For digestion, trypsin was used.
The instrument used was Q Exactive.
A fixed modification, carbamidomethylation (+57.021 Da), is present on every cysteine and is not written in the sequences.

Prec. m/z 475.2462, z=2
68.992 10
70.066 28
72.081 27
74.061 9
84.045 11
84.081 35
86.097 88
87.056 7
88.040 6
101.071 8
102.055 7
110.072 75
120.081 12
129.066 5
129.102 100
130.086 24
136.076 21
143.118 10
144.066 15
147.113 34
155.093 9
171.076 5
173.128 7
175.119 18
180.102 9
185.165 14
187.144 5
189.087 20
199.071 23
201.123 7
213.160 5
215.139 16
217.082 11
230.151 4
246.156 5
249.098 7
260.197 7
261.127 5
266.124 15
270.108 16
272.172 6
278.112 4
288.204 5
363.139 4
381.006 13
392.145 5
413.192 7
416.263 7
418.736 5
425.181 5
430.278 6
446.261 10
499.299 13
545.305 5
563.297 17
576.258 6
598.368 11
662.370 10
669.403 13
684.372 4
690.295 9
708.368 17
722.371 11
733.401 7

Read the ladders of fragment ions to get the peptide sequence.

The neutral mass is 948.478 Da for the 2+ precursor at m/z 475.2462.

y ladder, starting at 19.018 for water plus a proton, read from the C-terminus:
y1 147.113: +128.095 = K
y2 260.197: +113.084 = L/I
y ion 684.372: +424.175 = an unassigned stretch
Subtract the last y ion from the whole peptide (MH+): 265.11 = a gap that could be H + Q

b series from the N-terminal end, starting value H+ (1.007):
b2 266.124: +265.117 = a gap that could be H + Q
b3 413.192: +147.068 = F
b4 576.258: +163.066 = Y
b5 690.295: +114.037 = N
From the last b ion to the whole peptide (MH+, less water): 241.18 = a gap that could be K + L/I

Putting the steps together: <265.117>FYNLK. This is not a full sequence. Any L could be I.

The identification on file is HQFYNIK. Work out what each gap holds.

HQ accounts for the 265.117 gap (calc. 265.117).
Whole peptide: calculated 948.482 Da, measured 948.478.

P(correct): 99%
Annotation: 147.113 is y1, 260.197 is y2, 684.372 is y5, 266.124 is b2, 413.192 is b3, 576.258 is b4, 690.295 is b5, 129.102 is y1-H2O, 130.086 is y1-NH3, 249.098 is b2-NH3, 425.181 is int FYN, 84.045 is imm Q-NH3, 84.081 is imm K-NH3, 86.097 is imm L/I, 87.056 is imm N, 101.071 is imm Q, 110.072 is imm H, 120.081 is imm F, 136.076 is imm Y